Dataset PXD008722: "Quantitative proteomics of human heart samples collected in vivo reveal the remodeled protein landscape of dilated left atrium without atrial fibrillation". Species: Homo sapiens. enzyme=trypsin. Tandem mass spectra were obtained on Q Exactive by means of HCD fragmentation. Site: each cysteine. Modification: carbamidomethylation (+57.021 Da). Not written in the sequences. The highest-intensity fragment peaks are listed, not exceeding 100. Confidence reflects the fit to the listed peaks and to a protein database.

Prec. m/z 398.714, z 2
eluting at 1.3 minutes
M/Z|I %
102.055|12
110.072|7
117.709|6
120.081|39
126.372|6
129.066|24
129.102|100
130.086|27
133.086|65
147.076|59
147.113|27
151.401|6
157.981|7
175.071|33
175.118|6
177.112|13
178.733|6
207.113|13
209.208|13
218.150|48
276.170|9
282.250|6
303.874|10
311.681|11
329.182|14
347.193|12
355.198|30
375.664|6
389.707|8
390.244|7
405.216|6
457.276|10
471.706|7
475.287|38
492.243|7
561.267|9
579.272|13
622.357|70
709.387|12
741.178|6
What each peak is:
129.102 → y1-H2O
622.357 → y5
147.076 → a2
218.150 → y2
120.081 → F immonium
475.287 → y4
175.071 → b2
355.198 → y6^2
147.113 → y1
130.086 → y1-NH3
329.182 → y3-H2O
579.272 → b5
709.387 → y6
347.193 → y3
102.055 → E immonium
311.681 → y5^2
457.276 → y4-H2O
276.170 → int FK
561.267 → b5-H2O
389.707 → parent-H2O^2
492.243 → int SFKE
405.216 → int FKE
Sequence: SSFKEAK (0.99)
Theoretical neutral mass: 795.4127 Da; Matched intensity: 73%; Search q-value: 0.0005; Organism: Homo sapiens; Observed mass: 795.413 Da; Order taken from the database: none